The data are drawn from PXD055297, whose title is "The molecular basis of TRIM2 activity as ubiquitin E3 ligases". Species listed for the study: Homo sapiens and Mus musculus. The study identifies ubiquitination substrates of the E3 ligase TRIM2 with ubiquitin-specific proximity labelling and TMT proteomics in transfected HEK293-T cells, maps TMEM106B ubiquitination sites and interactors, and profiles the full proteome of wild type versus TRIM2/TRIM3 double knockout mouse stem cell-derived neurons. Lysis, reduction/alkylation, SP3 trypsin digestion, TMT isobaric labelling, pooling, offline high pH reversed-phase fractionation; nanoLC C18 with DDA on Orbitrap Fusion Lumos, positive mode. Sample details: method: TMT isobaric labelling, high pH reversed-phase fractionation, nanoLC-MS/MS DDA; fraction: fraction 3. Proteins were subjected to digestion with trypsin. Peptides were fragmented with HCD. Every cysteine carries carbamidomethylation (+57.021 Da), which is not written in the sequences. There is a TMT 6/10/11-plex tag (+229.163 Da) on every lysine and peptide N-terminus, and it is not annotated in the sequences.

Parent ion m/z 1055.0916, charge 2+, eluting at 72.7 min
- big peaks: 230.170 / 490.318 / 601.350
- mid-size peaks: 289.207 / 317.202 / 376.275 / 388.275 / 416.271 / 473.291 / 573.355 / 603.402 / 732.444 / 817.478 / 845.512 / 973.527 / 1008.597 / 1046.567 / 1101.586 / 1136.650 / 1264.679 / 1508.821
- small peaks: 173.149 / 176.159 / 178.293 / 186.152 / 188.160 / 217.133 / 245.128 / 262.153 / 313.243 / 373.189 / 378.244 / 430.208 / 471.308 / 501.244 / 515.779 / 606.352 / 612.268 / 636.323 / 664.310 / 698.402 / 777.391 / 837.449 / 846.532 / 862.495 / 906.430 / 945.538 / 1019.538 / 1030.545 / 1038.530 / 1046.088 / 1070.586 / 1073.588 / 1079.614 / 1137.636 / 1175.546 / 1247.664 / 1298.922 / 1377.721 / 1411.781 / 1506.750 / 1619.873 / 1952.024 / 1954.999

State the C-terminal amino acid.
Lysine [K].

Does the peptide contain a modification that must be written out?
No, there is none to report.

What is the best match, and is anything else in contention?
SVGQPFQGAYLEINK - 99%

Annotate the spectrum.
* 217.13 = internal PF-CO
* 230.17 = whole tag
* 245.13 = internal PF
* 289.21 = a1
* 317.20 = b1
* 373.19 = internal QPF
* 376.28 = y1
* 388.28 = a2
* 416.27 = b2
* 430.21 = internal GQPF
* 473.29 = b3
* 490.32 = y2
* 501.24 = internal QPFQ
* 573.36 = a4
* 601.35 = b4
* 603.40 = y3
* 664.31 = internal PFQGAY
* 698.40 = b5
* 732.44 = y4
* 945.54 = a7
* 973.53 = b7
* 1008.60 = y6
* 1030.55 = b8
* 1046.09 = parent-H2O++
* 1046.57 = parent-NH3++
* 1073.59 = a9
* 1101.59 = b9
* 1136.65 = y8
* 1377.72 = b11
* 1411.78 = y10
* 1508.82 = y11
* 1619.87 = b13

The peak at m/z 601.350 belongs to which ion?
Peak at m/z 601.350, assigned b4: the first 4 residues (SVGQ), charge 1+.

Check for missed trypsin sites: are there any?
Missed sites: 0.

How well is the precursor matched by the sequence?
Compared with the calculated m/z (1055.0909), the error amounts to +0.7 ppm.